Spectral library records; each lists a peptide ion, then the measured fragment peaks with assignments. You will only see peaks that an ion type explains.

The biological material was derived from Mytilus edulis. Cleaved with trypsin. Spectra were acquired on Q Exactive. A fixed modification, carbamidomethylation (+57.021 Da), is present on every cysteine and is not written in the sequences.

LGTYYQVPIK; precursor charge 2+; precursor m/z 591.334
84.045 128 immonium Q-NH3
84.081 166 immonium K-NH3
86.097 999 immonium L/I
101.071 89 immonium Q
129.102 176 y1-H2O
130.086 127 y1-NH3
136.075 549 immonium Y
143.118 91 a2
147.112 308 y1
159.076 58 internal-GT
171.112 182 b2
183.149 182 internal-PI-CO
211.144 130 internal-PI
228.134 56 internal-QV
237.123 278 internal-TY-CO
254.149 103 b3-H2O
260.197 80 y2
265.118 55 internal-TY
272.160 113 b3
292.129 153 internal-YQ
299.137 78 internal-YY-CO
327.132 48 internal-YY
339.238 40 y3-H2O
357.249 934 y3
391.196 47 internal-YQV
455.192 106 internal-YYQ
456.317 198 y4
525.782 106 y9-H2O 2+
567.347 68 y5-NH3
584.376 123 y5
747.438 464 y6
807.398 39 b7-H2O
910.503 190 y7
1011.541 39 y8
1050.563 52 y9-H2O
P(correct): 99%

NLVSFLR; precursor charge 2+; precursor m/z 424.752
72.081 521 immonium V
86.096 996 immonium L/I
87.056 85 a1
112.086 53 immonium R-NH3
120.080 999 immonium F
158.092 109 y1-NH3
175.118 599 y1
200.138 876 a2
207.112 29 internal-SF-CO
228.133 178 b2
235.107 60 internal-SF
271.175 176 y2-NH3
288.202 178 y2
327.200 28 b3
435.270 61 y3
522.300 583 y4
621.369 618 y5
P(correct): 98%

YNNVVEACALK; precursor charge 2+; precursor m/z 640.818
102.055 84 immonium E
129.102 245 y1-H2O
130.086 116 y1-NH3
133.042 89 immonium C(cam)
136.075 999 immonium Y
147.113 158 y1
186.123 142 internal-NV-CO
214.118 58 internal-NV
229.092 83 internal-NN
229.117 50 internal-VE
232.073 106 internal-AC
250.118 49 a2
260.196 82 y2
261.086 145 b2-NH3
278.113 553 b2
300.155 61 internal-VEA
303.113 88 internal-ACA
328.159 54 internal-NNV
331.234 103 y3
343.106 50 internal-EAC-H2O
345.156 28 internal-CAL
361.114 50 internal-EAC
375.129 111 b3-NH3
392.155 209 b3
432.155 63 internal-EACA
491.271 145 y4
562.301 186 y5
673.328 66 y6-H2O
691.341 366 y6
790.409 606 y7
889.484 139 y8
986.513 27 y9-NH3
1003.523 175 y9
P(correct): 99%

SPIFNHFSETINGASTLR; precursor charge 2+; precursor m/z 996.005
175.119 84 y1
185.092 80 b2
211.145 49 internal-PI
252.108 78 internal-NH
280.164 74 b3-H2O
298.175 278 b3
399.178 74 internal-FNH
417.246 66 a4
445.241 60 b4
476.278 64 y4
559.286 98 b5
604.341 79 y6
696.347 79 b6
716.857 205 y13 2+
718.381 185 y7
831.469 65 y8
843.410 84 b7
894.963 75 y16-H2O 2+
932.514 308 y9
986.994 93 precursor-H2O 2+
987.498 229 precursor-NH3 2+
1061.552 245 y10
1148.589 905 y11
1295.654 999 y12
1432.719 379 y13
1546.756 312 y14
1547.756 323 y14 13C
1693.811 231 y15
P(correct): 99%

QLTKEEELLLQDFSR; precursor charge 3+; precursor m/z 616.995
175.118 180 y1
214.154 86 a2
242.149 85 b2
243.132 48 internal-EL
244.091 105 internal-QD
245.124 72 y2-NH3
262.150 66 y2
317.649 61 y5-H2O 2+
372.174 64 internal-EEL
409.218 458 y3
477.251 106 b8-H2O 2+
524.244 451 y4
583.309 98 b5-NH3
634.291 236 y5-H2O
635.276 273 y5-NH3
652.302 965 y5
711.371 136 b6-H2O
712.344 92 b6-NH3
748.359 56 y6-NH3
765.386 999 y6
840.411 117 b7-H2O
841.392 194 b7-NH3
858.419 152 b7
878.470 350 y7
953.490 160 b8-H2O
954.482 206 b8-NH3
971.497 132 b8
991.558 92 y8
1066.574 84 b9-H2O
1067.558 69 b9-NH3
1084.582 57 b9
P(correct): 99%